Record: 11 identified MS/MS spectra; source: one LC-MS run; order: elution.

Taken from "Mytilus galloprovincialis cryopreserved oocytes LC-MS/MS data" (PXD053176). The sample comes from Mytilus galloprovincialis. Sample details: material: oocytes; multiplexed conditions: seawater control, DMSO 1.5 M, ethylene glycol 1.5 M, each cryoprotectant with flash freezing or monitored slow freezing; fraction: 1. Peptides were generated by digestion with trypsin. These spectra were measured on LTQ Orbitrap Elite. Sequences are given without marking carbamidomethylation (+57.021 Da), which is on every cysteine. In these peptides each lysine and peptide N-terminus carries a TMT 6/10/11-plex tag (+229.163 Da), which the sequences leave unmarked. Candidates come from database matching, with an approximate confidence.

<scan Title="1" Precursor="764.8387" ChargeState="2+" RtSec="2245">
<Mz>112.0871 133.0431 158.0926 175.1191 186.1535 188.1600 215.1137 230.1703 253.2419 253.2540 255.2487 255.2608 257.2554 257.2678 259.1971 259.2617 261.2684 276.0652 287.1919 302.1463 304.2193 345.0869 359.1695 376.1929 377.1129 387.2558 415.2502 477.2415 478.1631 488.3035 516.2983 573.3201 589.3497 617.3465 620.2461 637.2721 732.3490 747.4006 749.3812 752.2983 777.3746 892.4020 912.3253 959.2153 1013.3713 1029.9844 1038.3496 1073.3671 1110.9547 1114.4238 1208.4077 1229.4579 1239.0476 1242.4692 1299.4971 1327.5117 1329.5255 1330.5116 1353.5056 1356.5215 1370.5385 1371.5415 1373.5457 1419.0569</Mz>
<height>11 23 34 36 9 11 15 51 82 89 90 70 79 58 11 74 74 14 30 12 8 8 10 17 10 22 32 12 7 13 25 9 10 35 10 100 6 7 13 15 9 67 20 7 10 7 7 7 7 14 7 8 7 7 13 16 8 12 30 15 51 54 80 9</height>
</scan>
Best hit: GQTTCDCTGSGR [secure]
Precursor error: +1.3 ppm
Labelled peaks:
m/z 175.1191: y1
m/z 376.1929: y4
m/z 477.2415: y5
m/z 637.2721: y6
m/z 752.2983: y7
m/z 912.3253: y8
m/z 1013.3713: y9
m/z 1114.4238: y10
m/z 287.1919: b1
m/z 415.2502: b2
m/z 516.2983: b3
m/z 617.3465: b4
m/z 777.3746: b5
m/z 892.4020: b6
m/z 158.0926: y1-NH3
m/z 215.1137: y2-NH3
m/z 302.1463: y3-NH3
m/z 359.1695: y4-NH3
m/z 620.2461: y6-NH3
m/z 259.1971: a1
m/z 387.2558: a2
m/z 488.3035: a3
m/z 589.3497: a4
m/z 749.3812: a5
m/z 377.1129: internal TCD
m/z 478.1631: internal TTCD
m/z 112.0871: R-NH3 immonium
m/z 133.0431: C(cam) immonium
m/z 230.1703: tag ion

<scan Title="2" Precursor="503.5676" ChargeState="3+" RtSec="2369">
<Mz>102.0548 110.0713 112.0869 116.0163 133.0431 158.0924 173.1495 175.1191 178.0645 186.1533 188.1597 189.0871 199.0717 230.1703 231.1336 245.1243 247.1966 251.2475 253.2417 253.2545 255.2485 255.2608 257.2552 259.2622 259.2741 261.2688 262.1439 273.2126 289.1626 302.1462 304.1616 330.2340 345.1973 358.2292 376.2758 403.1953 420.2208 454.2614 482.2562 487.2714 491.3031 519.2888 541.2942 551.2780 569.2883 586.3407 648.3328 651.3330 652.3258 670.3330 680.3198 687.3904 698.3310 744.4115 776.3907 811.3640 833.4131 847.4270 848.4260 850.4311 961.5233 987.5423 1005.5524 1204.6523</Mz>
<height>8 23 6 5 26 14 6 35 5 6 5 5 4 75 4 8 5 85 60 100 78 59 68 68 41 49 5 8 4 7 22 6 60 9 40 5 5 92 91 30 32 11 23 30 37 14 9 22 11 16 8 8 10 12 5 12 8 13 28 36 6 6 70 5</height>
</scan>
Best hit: DHSECCDK [secure]
Precursor error: +0.6 ppm
Labelled peaks:
m/z 376.2758: y1
m/z 491.3031: y2
m/z 651.3330: y3
m/z 811.3640: y4
m/z 345.1973: b1
m/z 482.2562: b2
m/z 569.2883: b3
m/z 698.3310: b4
m/z 551.2780: b3-H2O
m/z 680.3198: b4-H2O
m/z 454.2614: a2
m/z 541.2942: a3
m/z 670.3330: a4
m/z 102.0548: E immonium
m/z 110.0713: H immonium
m/z 133.0431: C(cam) immonium
m/z 230.1703: tag ion

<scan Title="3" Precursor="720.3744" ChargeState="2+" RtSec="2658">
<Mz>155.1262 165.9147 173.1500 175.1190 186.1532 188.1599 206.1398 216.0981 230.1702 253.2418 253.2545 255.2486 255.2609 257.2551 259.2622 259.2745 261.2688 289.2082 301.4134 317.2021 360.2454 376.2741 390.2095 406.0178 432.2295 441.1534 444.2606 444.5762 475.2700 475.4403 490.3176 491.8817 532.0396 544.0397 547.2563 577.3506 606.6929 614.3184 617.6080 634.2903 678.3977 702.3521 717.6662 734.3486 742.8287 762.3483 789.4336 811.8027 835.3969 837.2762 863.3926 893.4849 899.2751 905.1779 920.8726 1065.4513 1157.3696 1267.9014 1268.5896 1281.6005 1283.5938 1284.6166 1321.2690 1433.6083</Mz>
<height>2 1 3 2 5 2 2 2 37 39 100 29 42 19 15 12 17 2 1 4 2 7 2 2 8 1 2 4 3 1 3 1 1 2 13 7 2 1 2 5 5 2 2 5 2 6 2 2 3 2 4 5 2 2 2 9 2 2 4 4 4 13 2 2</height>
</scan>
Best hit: SDDSQTSNK [probable]
Precursor error: +2.6 ppm
Labelled peaks:
m/z 376.2741: y1
m/z 490.3176: y2
m/z 577.3506: y3
m/z 678.3977: y4
m/z 893.4849: y6
m/z 317.2021: b1
m/z 432.2295: b2
m/z 547.2563: b3
m/z 634.2903: b4
m/z 762.3483: b5
m/z 863.3926: b6
m/z 789.4336: y5-NH3
m/z 289.2082: a1
m/z 734.3486: a5
m/z 835.3969: a6
m/z 230.1702: tag ion

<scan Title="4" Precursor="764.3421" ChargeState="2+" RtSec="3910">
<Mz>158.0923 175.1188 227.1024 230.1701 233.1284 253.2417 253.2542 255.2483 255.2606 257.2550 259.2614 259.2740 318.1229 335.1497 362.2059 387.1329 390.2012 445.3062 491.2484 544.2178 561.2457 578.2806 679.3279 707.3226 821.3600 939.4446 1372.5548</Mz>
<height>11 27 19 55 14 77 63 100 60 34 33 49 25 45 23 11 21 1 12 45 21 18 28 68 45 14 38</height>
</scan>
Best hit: CTSEPYPECR [secure]
Precursor error: -0.0 ppm
Labelled peaks:
m/z 175.1188: y1
m/z 335.1497: y2
m/z 561.2457: y4
m/z 821.3600: y6
m/z 390.2012: b1
m/z 491.2484: b2
m/z 578.2806: b3
m/z 707.3226: b4
m/z 158.0923: y1-NH3
m/z 318.1229: y2-NH3
m/z 544.2178: y4-NH3
m/z 362.2059: a1
m/z 679.3279: a4
m/z 387.1329: internal PEC
m/z 230.1701: tag ion

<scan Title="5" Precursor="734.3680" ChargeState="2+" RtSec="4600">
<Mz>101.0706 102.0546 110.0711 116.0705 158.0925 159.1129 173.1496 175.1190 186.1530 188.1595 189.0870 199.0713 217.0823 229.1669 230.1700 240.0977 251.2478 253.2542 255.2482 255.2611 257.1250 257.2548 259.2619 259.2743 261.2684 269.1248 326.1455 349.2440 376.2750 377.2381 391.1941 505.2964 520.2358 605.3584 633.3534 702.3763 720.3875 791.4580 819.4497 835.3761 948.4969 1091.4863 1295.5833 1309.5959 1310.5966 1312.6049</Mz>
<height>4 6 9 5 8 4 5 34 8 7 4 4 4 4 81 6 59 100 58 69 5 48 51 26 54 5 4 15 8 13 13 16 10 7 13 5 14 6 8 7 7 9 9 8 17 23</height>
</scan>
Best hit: FQQSVEESER [secure]
Precursor error: +0.7 ppm
Labelled peaks:
m/z 175.1190: y1
m/z 391.1941: y3
m/z 520.2358: y4
m/z 835.3761: y7
m/z 1091.4863: y9
m/z 377.2381: b1
m/z 505.2964: b2
m/z 633.3534: b3
m/z 720.3875: b4
m/z 819.4497: b5
m/z 948.4969: b6
m/z 158.0925: y1-NH3
m/z 702.3763: b4-H2O
m/z 349.2440: a1
m/z 605.3584: a3
m/z 791.4580: a5
m/z 101.0706: Q immonium
m/z 102.0546: E immonium
m/z 230.1700: tag ion

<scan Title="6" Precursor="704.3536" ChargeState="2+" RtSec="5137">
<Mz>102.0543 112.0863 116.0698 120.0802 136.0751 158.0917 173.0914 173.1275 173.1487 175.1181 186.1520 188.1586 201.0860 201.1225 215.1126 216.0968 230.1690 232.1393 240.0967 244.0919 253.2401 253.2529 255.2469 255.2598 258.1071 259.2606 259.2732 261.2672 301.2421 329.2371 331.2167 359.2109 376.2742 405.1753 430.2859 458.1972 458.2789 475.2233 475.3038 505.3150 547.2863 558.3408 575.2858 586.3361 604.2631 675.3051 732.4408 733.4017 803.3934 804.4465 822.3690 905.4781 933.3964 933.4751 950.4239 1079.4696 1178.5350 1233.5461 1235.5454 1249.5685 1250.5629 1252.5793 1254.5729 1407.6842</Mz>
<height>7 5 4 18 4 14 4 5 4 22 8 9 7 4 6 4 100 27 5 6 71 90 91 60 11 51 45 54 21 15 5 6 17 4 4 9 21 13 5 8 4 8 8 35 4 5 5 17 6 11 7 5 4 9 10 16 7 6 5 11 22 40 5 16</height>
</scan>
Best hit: VEQFAENEGR [secure]
Precursor error: -4.7 ppm
Labelled peaks:
m/z 175.1181: y1
m/z 232.1393: y2
m/z 475.2233: y4
m/z 604.2631: y5
m/z 675.3051: y6
m/z 822.3690: y7
m/z 950.4239: y8
m/z 1079.4696: y9
m/z 329.2371: b1
m/z 458.2789: b2
m/z 586.3361: b3
m/z 733.4017: b4
m/z 804.4465: b5
m/z 933.4751: b6
m/z 158.0917: y1-NH3
m/z 215.1126: y2-NH3
m/z 458.1972: y4-NH3
m/z 933.3964: y8-NH3
m/z 301.2421: a1
m/z 430.2859: a2
m/z 558.3408: a3
m/z 405.1753: internal EQF
m/z 102.0543: E immonium
m/z 112.0863: R-NH3 immonium
m/z 120.0802: F immonium
m/z 230.1690: tag ion

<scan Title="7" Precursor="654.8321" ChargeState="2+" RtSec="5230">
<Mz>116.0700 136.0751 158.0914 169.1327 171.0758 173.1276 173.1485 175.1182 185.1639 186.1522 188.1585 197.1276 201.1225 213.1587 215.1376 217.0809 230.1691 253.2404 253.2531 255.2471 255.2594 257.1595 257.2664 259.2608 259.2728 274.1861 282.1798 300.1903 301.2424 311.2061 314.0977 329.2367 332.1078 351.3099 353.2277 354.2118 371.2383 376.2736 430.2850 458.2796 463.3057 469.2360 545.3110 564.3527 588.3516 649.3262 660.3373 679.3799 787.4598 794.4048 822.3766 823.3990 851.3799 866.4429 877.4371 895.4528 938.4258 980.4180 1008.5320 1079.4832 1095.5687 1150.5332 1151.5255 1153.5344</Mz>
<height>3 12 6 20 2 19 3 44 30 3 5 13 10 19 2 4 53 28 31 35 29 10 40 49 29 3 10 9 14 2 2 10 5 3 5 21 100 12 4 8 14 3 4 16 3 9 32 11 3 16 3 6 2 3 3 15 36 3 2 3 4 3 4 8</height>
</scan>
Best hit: VESDYDPVR [secure]
Precursor error: -4.9 ppm
Labelled peaks:
m/z 175.1182: y1
m/z 274.1861: y2
m/z 371.2383: y3
m/z 649.3262: y5
m/z 851.3799: y7
m/z 980.4180: y8
m/z 329.2367: b1
m/z 458.2796: b2
m/z 545.3110: b3
m/z 660.3373: b4
m/z 823.3990: b5
m/z 938.4258: b6
m/z 158.0914: y1-NH3
m/z 257.1595: y2-NH3
m/z 353.2277: y3-H2O
m/z 354.2118: y3-NH3
m/z 469.2360: y4-NH3
m/z 301.2424: a1
m/z 430.2850: a2
m/z 314.0977: internal ESD-H2O
m/z 332.1078: internal ESD
m/z 136.0751: Y immonium
m/z 230.1691: tag ion

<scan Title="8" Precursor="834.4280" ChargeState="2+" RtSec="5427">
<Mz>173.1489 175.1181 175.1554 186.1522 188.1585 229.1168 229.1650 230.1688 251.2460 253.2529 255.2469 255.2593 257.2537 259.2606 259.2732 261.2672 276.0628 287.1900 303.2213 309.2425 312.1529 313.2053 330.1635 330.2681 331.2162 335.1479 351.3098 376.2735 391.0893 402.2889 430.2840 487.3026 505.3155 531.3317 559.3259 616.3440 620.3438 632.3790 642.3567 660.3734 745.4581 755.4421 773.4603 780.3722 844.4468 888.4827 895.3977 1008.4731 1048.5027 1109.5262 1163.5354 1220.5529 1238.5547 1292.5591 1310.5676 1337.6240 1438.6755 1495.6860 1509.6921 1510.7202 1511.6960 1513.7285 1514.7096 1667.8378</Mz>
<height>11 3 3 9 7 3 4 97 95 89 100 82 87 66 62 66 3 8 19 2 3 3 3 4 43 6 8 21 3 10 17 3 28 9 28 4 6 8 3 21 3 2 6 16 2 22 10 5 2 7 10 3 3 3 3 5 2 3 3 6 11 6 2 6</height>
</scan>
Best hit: TVETLDCDEK [secure]
Precursor error: -4.5 ppm
Labelled peaks:
m/z 376.2735: y1
m/z 505.3155: y2
m/z 620.3438: y3
m/z 780.3722: y4
m/z 895.3977: y5
m/z 1008.4731: y6
m/z 1109.5262: y7
m/z 331.2162: b1
m/z 430.2840: b2
m/z 559.3259: b3
m/z 660.3734: b4
m/z 773.4603: b5
m/z 888.4827: b6
m/z 1048.5027: b7
m/z 1163.5354: b8
m/z 487.3026: y2-H2O
m/z 1220.5529: y8-H2O
m/z 642.3567: b4-H2O
m/z 755.4421: b5-H2O
m/z 303.2213: a1
m/z 402.2889: a2
m/z 531.3317: a3
m/z 632.3790: a4
m/z 745.4581: a5
m/z 1667.8378: parent
m/z 312.1529: internal VET-H2O
m/z 330.1635: internal VET
m/z 391.0893: internal DCD
m/z 230.1688: tag ion

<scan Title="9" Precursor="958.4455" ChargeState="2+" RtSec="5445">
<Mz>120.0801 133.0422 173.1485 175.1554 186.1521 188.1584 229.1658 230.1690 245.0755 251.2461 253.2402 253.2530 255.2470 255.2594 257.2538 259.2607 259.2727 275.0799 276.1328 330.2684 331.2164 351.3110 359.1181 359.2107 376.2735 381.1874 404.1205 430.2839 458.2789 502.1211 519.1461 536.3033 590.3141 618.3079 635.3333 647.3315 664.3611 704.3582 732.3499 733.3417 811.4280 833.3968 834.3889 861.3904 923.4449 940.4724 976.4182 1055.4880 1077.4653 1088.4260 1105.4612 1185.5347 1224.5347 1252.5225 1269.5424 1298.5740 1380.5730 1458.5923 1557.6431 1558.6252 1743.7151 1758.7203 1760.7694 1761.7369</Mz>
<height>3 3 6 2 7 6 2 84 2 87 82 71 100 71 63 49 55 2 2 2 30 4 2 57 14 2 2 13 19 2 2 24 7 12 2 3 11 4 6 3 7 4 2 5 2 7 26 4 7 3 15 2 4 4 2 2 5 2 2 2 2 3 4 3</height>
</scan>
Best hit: EVCNEDEFQCK [secure]
Precursor error: -4.9 ppm
Labelled peaks:
m/z 376.2735: y1
m/z 536.3033: y2
m/z 664.3611: y3
m/z 811.4280: y4
m/z 940.4724: y5
m/z 1055.4880: y6
m/z 1298.5740: y8
m/z 359.2107: b1
m/z 458.2789: b2
m/z 618.3079: b3
m/z 732.3499: b4
m/z 861.3904: b5
m/z 976.4182: b6
m/z 1105.4612: b7
m/z 1252.5225: b8
m/z 1380.5730: b9
m/z 647.3315: y3-NH3
m/z 923.4449: y5-NH3
m/z 1088.4260: b7-NH3
m/z 331.2164: a1
m/z 430.2839: a2
m/z 590.3141: a3
m/z 704.3582: a4
m/z 833.3968: a5
m/z 1077.4653: a7
m/z 1224.5347: a8
m/z 359.1181: internal NED
m/z 404.1205: internal CNE
m/z 519.1461: internal CNED
m/z 120.0801: F immonium
m/z 133.0422: C(cam) immonium
m/z 230.1690: tag ion

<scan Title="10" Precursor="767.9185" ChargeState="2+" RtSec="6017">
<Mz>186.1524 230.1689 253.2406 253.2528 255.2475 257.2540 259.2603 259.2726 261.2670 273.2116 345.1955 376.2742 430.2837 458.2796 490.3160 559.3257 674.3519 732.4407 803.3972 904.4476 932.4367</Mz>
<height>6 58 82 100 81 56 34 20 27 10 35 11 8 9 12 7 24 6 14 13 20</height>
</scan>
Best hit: DLTDEELNK [secure]
Precursor error: -4.4 ppm
Labelled peaks:
m/z 376.2742: y1
m/z 490.3160: y2
m/z 732.4407: y4
m/z 345.1955: b1
m/z 458.2796: b2
m/z 559.3257: b3
m/z 674.3519: b4
m/z 803.3972: b5
m/z 932.4367: b6
m/z 430.2837: a2
m/z 904.4476: a6
m/z 230.1689: tag ion

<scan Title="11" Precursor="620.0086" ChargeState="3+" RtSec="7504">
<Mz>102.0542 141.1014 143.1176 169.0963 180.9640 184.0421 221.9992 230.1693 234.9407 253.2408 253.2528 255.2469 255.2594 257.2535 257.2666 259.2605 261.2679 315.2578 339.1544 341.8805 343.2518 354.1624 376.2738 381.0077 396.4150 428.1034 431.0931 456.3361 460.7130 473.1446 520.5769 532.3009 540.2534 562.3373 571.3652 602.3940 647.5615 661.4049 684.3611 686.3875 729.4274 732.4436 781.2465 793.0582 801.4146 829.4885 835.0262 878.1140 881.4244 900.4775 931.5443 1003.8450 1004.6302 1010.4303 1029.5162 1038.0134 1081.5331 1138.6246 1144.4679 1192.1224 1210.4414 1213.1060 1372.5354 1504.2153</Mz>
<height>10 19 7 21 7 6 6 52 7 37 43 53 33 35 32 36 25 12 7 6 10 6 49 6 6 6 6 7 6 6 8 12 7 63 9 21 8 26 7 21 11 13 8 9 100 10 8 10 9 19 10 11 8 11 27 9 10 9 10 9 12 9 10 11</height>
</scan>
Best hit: ILDDDVEPAVGEK [secure]
Precursor error: -5.2 ppm
Labelled peaks:
m/z 376.2738: y1
m/z 562.3373: y3
m/z 661.4049: y4
m/z 732.4436: y5
m/z 829.4885: y6
m/z 343.2518: b1
m/z 456.3361: b2
m/z 571.3652: b3
m/z 686.3875: b4
m/z 801.4146: b5
m/z 900.4775: b6
m/z 1029.5162: b7
m/z 315.2578: a1
m/z 102.0542: E immonium
m/z 230.1693: tag ion